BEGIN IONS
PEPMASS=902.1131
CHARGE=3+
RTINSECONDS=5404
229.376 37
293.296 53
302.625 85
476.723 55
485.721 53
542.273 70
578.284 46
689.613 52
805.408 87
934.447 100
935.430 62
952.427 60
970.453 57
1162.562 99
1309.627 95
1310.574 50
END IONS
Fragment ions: y(7) 805.408; y(8) 934.447; y(10) 1162.562; y(11) 1309.627; b(9) 970.453
Suggested sequence: QNPSELETAIAGALFDLESNTQDLK, weak, 60%
Measured neutral mass: 2703.317 Da

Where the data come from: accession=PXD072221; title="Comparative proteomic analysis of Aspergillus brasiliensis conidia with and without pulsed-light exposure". Organism: Aspergillus brasiliensis CBS 101740. Experimental condition: strain: CBS 101740; material: conidia; treatment: untreated control; dose: 0 J/cm2. The protein sample was treated with trypsin for digestion. The measurements were made on Q Exactive HF.